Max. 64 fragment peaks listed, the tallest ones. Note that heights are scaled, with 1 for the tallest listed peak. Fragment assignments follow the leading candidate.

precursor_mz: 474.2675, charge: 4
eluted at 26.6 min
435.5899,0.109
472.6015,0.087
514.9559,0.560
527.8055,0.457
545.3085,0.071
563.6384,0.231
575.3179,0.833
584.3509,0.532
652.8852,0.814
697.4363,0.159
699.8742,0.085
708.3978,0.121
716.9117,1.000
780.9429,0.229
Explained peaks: 697.4363 [y6]; 527.8055 [y9(2+) +SNR]; 584.3509 [y10(2+) +L]; 652.8852 [y11(2+) +H]; 435.5899 [y11(3+)]; 716.9117 [y12(2+) +Q]; 780.9429 [y13(2+) +Q]; 575.3179 [y14(3+) +Y]; 708.3978 [y12-NH3(2+)]
First choice: AVYQQHLSNRPVNVLR
Estimated confidence: fairly confident, 90%
PTMs: none
Chemical formula: C83H136N28O23
Precursor error: +4.0 ppm
Matched intensity: 80%
Backbone bonds with an ion: 7 of 15
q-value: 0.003
Observed mass: 1893.041 Da

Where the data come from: The biological source of the sample is Arabidopsis thaliana. Conditions of this sample: strain: Col-0; time: 2.5 weeks growth; medium: soil, 16 hour photoperiod. The sample was digested using trypsin. Measurements were performed with Q Exactive as the instrument.